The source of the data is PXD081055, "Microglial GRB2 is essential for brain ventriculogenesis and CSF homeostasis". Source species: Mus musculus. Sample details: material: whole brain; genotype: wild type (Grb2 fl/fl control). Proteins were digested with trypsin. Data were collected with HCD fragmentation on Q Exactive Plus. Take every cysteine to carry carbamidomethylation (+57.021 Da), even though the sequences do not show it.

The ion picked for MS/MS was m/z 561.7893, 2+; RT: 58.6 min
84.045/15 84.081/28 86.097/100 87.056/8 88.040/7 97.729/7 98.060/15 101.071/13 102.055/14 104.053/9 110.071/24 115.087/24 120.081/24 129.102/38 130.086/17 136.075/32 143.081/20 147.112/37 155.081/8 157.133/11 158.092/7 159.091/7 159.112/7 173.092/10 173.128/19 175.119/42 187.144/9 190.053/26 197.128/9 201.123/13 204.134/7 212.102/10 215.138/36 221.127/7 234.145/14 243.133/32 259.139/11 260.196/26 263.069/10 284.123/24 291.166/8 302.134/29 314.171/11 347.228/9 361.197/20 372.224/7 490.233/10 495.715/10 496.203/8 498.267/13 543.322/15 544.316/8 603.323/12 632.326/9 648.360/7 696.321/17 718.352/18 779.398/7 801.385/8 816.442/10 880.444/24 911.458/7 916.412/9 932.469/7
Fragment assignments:
- 86.097: Imm-L/I
- 129.102: y(1)-18
- 147.112: y(1)
- 215.138: a(2)
- 243.133: b(2)
- 84.081: Imm-K-17
- 880.444: y(8)
- 696.321: y(6)
- 130.086: y(1)-17
- 84.045: Imm-E-18
- 102.055: Imm-E
- 234.145: y(2)
- 314.171: b(3)
- 816.442: y(8)-64
- 632.326: y(6)-64
- 104.053: Imm-M
- 496.203: y(4)
- 88.040: Imm-D
Top candidate: LEAISIM(ox)DSK
Confidence in the match: very strong
Modified residues: oxidation on M7
Calculated monoisotopic mass: 1121.5638 Da
Explained intensity: 40%
Protein's organism: Mus musculus